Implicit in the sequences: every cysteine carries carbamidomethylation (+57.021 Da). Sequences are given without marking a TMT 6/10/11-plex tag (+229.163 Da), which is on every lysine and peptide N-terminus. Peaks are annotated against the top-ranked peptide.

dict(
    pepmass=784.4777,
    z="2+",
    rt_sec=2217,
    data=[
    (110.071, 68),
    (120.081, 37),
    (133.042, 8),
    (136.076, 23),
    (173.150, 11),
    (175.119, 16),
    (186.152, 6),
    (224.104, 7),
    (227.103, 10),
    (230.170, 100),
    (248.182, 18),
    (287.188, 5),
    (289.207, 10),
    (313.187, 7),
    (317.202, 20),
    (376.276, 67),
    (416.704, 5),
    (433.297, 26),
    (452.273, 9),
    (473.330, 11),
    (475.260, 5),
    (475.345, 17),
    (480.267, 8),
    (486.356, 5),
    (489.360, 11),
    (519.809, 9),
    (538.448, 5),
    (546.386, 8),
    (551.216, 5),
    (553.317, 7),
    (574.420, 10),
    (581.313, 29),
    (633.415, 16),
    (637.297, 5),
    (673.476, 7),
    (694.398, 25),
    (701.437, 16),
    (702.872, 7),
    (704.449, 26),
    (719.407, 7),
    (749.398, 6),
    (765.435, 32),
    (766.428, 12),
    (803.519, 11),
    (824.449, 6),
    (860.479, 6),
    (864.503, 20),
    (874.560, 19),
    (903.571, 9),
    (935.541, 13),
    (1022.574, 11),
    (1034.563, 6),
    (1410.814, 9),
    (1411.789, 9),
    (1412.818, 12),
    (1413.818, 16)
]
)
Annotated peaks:
mz,ion
376.276,y1
433.297,y2
546.386,y3
633.415,y4
704.449,y5
803.519,y6
874.560,y7
317.202,b1
480.267,b2
581.313,b3
694.398,b4
765.435,b5
864.503,b6
935.541,b7
1022.574,b8
289.207,a1
452.273,a2
553.317,a3
136.076,Y immonium
230.170,tag ion
Peptide call: SYTIAVASLGK 99%
Modifications: only the fixed ones | Chemical formula: C66[13C]8H124N14[15N]2O20 | Theoretical neutral mass: 1566.9387 Da | Organism: Homo sapiens | Neutral mass: 1566.941 Da | Order not shown by the fragments: none

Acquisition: The sample was obtained from Homo sapiens. Conditions of this sample: material: vitreous humor. Protein cleavage by trypsin. Acquisition: HCD on Orbitrap Exploris 480.